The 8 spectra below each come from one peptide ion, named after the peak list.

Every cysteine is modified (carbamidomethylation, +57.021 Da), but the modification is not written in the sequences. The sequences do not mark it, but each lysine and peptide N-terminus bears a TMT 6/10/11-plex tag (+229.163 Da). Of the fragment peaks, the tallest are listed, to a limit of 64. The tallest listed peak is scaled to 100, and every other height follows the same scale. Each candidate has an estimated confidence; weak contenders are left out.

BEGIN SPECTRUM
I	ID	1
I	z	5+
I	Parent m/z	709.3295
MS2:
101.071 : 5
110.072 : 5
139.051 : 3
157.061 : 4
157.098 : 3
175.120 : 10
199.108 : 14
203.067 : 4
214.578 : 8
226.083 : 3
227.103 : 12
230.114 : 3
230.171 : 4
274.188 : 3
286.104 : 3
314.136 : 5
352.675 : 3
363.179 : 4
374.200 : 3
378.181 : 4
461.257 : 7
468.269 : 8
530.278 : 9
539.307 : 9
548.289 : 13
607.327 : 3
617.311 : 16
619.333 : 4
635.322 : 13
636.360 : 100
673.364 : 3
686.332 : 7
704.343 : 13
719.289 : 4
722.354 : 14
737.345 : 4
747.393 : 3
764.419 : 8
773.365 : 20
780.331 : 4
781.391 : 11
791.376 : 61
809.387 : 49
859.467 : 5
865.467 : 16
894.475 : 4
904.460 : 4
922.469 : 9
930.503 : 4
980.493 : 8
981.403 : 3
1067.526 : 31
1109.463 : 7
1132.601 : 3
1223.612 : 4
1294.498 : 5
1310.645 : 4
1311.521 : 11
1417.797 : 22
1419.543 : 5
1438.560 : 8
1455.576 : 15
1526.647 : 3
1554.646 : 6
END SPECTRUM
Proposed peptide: SGSSSSSIPESQSNHSNQSDSGVSDTQPAGHVR [very high, 99%]
Peak annotations:
| m/z | ion |
|---|---|
| 175.12 | y1 |
| 274.19 | y2 |
| 468.27 | y4 |
| 539.31 | y5 |
| 636.36 | y6 |
| 764.42 | y7 |
| 865.47 | y8 |
| 980.49 | y9 |
| 1067.53 | y10 |
| 1223.61 | y12 |
| 1310.65 | y13 |
| 461.26 | b3 |
| 548.29 | b4 |
| 635.32 | b5 |
| 722.35 | b6 |
| 809.39 | b7 |
| 922.47 | b8 |
| 619.33 | y6-NH3 |
| 747.39 | y7-NH3 |
| 374.20 | y7-NH3^2+ |
| 530.28 | b4-H2O |
| 617.31 | b5-H2O |
| 704.34 | b6-H2O |
| 791.38 | b7-H2O |
| 904.46 | b8-H2O |
| 607.33 | a5 |
| 781.39 | a7 |
| 894.48 | a8 |
| 157.10 | internal GV |
| 199.11 | internal PE-CO |
| 203.07 | internal SD |
| 227.10 | internal PE |
| 230.11 | internal TQ |
| 314.14 | internal PES |
| 363.18 | internal PAGH |
| 101.07 | immonium Q |
| 110.07 | immonium H |
| 230.17 | cleaved tag |

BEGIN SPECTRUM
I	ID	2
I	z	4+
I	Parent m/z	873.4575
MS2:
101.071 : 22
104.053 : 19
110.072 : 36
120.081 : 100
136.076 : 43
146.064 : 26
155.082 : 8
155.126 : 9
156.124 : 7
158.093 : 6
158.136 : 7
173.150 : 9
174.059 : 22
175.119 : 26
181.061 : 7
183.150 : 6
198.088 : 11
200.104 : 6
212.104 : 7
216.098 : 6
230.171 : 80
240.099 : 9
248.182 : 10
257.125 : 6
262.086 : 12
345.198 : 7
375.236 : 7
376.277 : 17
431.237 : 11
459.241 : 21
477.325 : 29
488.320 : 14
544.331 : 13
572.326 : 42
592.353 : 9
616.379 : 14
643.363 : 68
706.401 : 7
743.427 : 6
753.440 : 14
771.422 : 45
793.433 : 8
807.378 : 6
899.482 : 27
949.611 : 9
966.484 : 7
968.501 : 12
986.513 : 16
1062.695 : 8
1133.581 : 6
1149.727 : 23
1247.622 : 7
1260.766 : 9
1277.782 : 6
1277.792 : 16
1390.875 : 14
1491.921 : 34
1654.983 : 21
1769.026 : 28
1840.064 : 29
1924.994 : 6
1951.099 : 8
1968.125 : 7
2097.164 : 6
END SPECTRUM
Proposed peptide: DNLAQQSFNM(+15.99)EQANYTIQSLKDTK [very high, 99%]
Peak annotations:
| m/z | ion |
|---|---|
| 376.28 | y1 |
| 477.33 | y2 |
| 592.35 | y3 |
| 949.61 | y4 |
| 1062.70 | y5 |
| 1149.73 | y6 |
| 1277.78 | y7 |
| 1390.88 | y8 |
| 1491.92 | y9 |
| 1654.98 | y10 |
| 1769.03 | y11 |
| 1840.06 | y12 |
| 1968.13 | y13 |
| 2097.16 | y14 |
| 345.20 | b1 |
| 459.24 | b2 |
| 572.33 | b3 |
| 643.36 | b4 |
| 771.42 | b5 |
| 899.48 | b6 |
| 986.51 | b7 |
| 1133.58 | b8 |
| 1247.62 | b9 |
| 1260.77 | y7-NH3 |
| 1951.10 | y13-NH3 |
| 968.50 | b7-H2O |
| 544.33 | a3 |
| 743.43 | a5 |
| 198.09 | internal QS-H2O |
| 200.10 | internal AQ |
| 216.10 | internal QS |
| 257.13 | internal QQ |
| 262.09 | internal NM(+15.99) |
| 101.07 | immonium Q |
| 104.05 | immonium M |
| 120.08 | immonium F |
| 136.08 | immonium Y |
| 230.17 | cleaved tag |

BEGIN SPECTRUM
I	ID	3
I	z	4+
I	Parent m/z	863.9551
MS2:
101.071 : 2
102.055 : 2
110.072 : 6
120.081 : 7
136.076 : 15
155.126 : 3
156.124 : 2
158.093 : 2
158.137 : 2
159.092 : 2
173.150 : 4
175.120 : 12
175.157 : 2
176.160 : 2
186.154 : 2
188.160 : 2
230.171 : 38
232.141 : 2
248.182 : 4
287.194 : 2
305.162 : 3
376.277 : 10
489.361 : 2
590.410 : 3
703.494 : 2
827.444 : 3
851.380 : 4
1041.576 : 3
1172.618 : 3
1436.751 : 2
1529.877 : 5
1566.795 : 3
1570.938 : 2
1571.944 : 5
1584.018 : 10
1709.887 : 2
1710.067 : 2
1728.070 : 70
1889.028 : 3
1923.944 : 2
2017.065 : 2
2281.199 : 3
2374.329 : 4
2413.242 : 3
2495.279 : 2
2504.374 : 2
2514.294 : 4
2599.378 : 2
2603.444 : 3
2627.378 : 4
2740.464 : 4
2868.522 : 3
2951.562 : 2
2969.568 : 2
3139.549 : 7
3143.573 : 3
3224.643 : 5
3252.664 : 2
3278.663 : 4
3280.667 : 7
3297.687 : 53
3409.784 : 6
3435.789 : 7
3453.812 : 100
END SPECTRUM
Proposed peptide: GSCSTEVEKETQEKMTILQTYFR [high, 90%]
Peak annotations:
| m/z | ion |
|---|---|
| 175.12 | y1 |
| 827.44 | y6 |
| 1041.58 | y8 |
| 1172.62 | y9 |
| 1529.88 | y10 |
| 2017.07 | y14 |
| 2374.33 | y15 |
| 287.19 | b1 |
| 851.38 | b6 |
| 1436.75 | b9 |
| 1923.94 | b13 |
| 2281.20 | b14 |
| 158.09 | y1-NH3 |
| 305.16 | y2-NH3 |
| 2495.28 | b16-H2O |
| 2951.56 | b20-NH3 |
| 101.07 | immonium Q |
| 102.06 | immonium E |
| 120.08 | immonium F |
| 136.08 | immonium Y |
| 230.17 | cleaved tag |

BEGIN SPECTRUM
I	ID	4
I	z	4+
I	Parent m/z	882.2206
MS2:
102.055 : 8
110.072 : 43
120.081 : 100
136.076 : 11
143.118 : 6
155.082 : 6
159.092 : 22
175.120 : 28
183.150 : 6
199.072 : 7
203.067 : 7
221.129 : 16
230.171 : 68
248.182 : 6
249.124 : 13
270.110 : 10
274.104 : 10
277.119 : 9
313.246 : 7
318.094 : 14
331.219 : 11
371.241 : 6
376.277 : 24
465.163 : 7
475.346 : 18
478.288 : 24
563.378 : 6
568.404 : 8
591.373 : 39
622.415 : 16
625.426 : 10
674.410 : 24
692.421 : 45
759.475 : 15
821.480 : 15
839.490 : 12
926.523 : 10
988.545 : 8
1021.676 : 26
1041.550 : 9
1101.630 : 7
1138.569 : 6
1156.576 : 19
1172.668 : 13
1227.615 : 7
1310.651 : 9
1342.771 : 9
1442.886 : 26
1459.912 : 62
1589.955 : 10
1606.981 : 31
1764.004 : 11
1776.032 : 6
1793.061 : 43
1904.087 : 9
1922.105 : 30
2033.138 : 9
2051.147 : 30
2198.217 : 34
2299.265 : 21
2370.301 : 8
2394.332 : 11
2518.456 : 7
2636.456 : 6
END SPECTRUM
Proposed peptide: TFITFSDDATFEEWFPQGRPPKVPVR [very high, 99%]
Peak annotations:
| m/z | ion |
|---|---|
| 175.12 | y1 |
| 371.24 | y3 |
| 1021.68 | y7 |
| 1459.91 | y11 |
| 1606.98 | y12 |
| 1793.06 | y13 |
| 1922.11 | y14 |
| 2051.15 | y15 |
| 2198.22 | y16 |
| 2299.27 | y17 |
| 2370.30 | y18 |
| 331.22 | b1 |
| 478.29 | b2 |
| 591.37 | b3 |
| 692.42 | b4 |
| 839.49 | b5 |
| 926.52 | b6 |
| 1041.55 | b7 |
| 1156.58 | b8 |
| 1227.62 | b9 |
| 1442.89 | y11-NH3 |
| 1589.96 | y12-NH3 |
| 1776.03 | y13-NH3 |
| 1904.09 | y14-H2O |
| 2033.14 | y15-H2O |
| 674.41 | b4-H2O |
| 821.48 | b5-H2O |
| 1138.57 | b8-H2O |
| 1310.65 | b10-H2O |
| 563.38 | a3 |
| 203.07 | internal SD |
| 221.13 | internal TF-CO |
| 249.12 | internal TF |
| 277.12 | internal FE |
| 318.09 | internal SDD |
| 465.16 | internal FSDD |
| 102.06 | immonium E |
| 120.08 | immonium F |
| 159.09 | immonium W |
| 230.17 | cleaved tag |

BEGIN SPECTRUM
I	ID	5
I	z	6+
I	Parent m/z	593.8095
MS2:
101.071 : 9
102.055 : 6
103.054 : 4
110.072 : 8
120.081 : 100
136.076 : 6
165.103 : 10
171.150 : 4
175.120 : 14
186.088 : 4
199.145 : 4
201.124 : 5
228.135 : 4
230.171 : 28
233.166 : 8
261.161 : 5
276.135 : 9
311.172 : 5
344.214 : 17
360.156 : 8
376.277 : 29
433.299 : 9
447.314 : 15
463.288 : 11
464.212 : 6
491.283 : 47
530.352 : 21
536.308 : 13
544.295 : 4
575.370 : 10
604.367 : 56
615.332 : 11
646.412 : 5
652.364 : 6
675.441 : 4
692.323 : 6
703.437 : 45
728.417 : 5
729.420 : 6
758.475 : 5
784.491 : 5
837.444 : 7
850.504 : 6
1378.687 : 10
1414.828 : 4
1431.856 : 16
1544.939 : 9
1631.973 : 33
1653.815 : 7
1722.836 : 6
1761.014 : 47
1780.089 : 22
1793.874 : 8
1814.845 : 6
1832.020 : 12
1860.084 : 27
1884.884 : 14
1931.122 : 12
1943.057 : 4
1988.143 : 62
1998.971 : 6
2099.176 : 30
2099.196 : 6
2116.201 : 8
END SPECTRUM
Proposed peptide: YSEKCHDFQCALLANLFASEGQPGK [high, 90%]
Peak annotations:
| m/z | ion |
|---|---|
| 376.28 | y1 |
| 433.30 | y2 |
| 530.35 | y3 |
| 1378.69 | b7 |
| 1653.82 | b9 |
| 1884.88 | b11 |
| 101.07 | immonium Q |
| 102.06 | immonium E |
| 110.07 | immonium H |
| 120.08 | immonium F |
| 136.08 | immonium Y |
| 230.17 | cleaved tag |

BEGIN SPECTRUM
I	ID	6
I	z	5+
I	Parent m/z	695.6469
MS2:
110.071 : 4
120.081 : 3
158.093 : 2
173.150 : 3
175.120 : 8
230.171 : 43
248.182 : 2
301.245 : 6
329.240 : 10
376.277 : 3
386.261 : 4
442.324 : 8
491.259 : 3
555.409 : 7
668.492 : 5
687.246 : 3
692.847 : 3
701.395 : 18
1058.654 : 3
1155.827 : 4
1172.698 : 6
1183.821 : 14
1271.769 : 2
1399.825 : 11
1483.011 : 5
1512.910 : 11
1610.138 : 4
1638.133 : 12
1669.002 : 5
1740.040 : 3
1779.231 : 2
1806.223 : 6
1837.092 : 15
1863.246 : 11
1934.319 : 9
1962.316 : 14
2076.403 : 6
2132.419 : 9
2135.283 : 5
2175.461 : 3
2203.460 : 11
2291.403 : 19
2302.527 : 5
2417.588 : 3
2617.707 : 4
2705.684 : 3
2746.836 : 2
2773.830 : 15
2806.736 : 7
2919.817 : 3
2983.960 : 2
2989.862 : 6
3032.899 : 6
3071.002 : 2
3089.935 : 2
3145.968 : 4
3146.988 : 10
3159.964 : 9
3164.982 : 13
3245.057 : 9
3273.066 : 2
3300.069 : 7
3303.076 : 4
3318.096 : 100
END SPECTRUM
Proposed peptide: VLLLTGKPKPAGVLGAVNKPLSATGR [very high, 99%]
Peak annotations:
| m/z | ion |
|---|---|
| 175.12 | y1 |
| 491.26 | y5 |
| 701.40 | y7 |
| 1058.65 | y8 |
| 1172.70 | y9 |
| 1271.77 | y10 |
| 1399.83 | y12 |
| 1512.91 | y13 |
| 1669.00 | y15 |
| 1740.04 | y16 |
| 1837.09 | y17 |
| 2291.40 | y19 |
| 2705.68 | y21 |
| 2806.74 | y22 |
| 2919.82 | y23 |
| 3032.90 | y24 |
| 3145.97 | y25 |
| 329.24 | b1 |
| 442.32 | b2 |
| 555.41 | b3 |
| 668.49 | b4 |
| 1183.82 | b7 |
| 1638.13 | b9 |
| 1806.22 | b11 |
| 1863.25 | b12 |
| 1962.32 | b13 |
| 2132.42 | b15 |
| 2203.46 | b16 |
| 2302.53 | b17 |
| 2773.83 | b19 |
| 2983.96 | b21 |
| 3071.00 | b22 |
| 158.09 | y1-NH3 |
| 301.25 | a1 |
| 1155.83 | a7 |
| 1610.14 | a9 |
| 1934.32 | a13 |
| 2175.46 | a16 |
| 230.17 | cleaved tag |
| 3146.99 | y25 M+1 |

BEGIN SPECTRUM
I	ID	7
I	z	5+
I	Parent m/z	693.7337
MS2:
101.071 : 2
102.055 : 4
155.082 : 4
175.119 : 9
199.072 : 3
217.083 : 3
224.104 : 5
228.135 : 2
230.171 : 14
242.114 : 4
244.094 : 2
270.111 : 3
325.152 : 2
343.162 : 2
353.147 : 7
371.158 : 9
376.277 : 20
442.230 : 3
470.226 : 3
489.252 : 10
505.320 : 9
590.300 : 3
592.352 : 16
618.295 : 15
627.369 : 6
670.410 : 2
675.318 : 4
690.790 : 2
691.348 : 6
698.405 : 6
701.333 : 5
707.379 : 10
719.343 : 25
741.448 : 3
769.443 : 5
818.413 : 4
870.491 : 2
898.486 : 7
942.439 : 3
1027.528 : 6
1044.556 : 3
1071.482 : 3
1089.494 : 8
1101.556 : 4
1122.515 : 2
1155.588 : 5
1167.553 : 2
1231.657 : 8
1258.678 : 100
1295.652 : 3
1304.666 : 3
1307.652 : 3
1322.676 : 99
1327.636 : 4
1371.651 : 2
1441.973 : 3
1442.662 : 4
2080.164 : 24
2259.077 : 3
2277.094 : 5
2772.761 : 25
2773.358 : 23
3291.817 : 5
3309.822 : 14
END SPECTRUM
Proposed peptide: SGDETPGSEVPGDKAAEEQGDDQDSEK [high, 90%]
Peak annotations:
| m/z | ion |
|---|---|
| 376.28 | y1 |
| 505.32 | y2 |
| 592.35 | y3 |
| 707.38 | y4 |
| 1122.52 | y8 |
| 2277.09 | y17 |
| 489.25 | b3 |
| 618.30 | b4 |
| 719.34 | b5 |
| 1089.49 | b9 |
| 818.41 | y5-NH3 |
| 2259.08 | y17-H2O |
| 701.33 | b5-H2O |
| 942.44 | b8-H2O |
| 1071.48 | b9-H2O |
| 590.30 | a4 |
| 691.35 | a5 |
| 224.10 | internal PGS-H2O |
| 242.11 | internal PGS |
| 270.11 | internal PGD |
| 343.16 | internal TPGS |
| 371.16 | internal PGSE |
| 470.23 | internal PGSEV |
| 627.37 | internal PGDK |
| 698.41 | internal PGDKA |
| 769.44 | internal PGDKAA |
| 101.07 | immonium Q |
| 102.06 | immonium E |
| 230.17 | cleaved tag |

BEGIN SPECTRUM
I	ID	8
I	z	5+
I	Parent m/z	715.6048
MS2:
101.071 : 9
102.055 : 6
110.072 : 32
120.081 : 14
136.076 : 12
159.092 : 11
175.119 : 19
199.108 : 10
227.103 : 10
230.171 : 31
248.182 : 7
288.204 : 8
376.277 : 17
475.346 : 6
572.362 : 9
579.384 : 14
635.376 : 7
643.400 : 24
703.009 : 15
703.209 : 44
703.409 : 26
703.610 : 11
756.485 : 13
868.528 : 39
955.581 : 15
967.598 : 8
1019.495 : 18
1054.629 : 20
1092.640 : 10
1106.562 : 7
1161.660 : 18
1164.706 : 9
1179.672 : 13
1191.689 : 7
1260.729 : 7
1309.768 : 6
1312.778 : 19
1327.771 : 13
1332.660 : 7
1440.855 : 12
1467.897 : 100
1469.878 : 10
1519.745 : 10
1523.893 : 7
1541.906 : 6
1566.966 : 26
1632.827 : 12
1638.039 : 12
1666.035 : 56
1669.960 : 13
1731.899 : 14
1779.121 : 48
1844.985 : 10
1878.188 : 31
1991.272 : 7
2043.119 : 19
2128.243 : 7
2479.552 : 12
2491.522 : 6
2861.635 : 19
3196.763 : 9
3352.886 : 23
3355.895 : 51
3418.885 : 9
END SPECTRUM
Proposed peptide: GFFKKGDVVIVLTGWRPGSGFTNTM(+15.99)R [high, 90%]
Peak annotations:
| m/z | ion |
|---|---|
| 175.12 | y1 |
| 1467.90 | b7 |
| 1566.97 | b8 |
| 1666.04 | b9 |
| 1779.12 | b10 |
| 1878.19 | b11 |
| 1991.27 | b12 |
| 2491.52 | b16 |
| 1019.50 | y10-CH4SO |
| 1519.75 | y14-CH4SO |
| 1632.83 | y15-CH4SO |
| 1731.90 | y16-CH4SO |
| 1844.99 | y17-CH4SO |
| 2043.12 | y19-CH4SO |
| 1638.04 | a9 |
| 120.08 | immonium F |
| 159.09 | immonium W |
| 230.17 | cleaved tag |

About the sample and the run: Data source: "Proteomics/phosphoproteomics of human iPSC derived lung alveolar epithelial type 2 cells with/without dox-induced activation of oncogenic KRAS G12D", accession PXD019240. Origin (species): Homo sapiens. Peptides were produced with trypsin as the protease. Acquisition instrument: Q Exactive HF-X. Processing: isotope clusters collapsed and converted to charge 1; other peaks left as measured.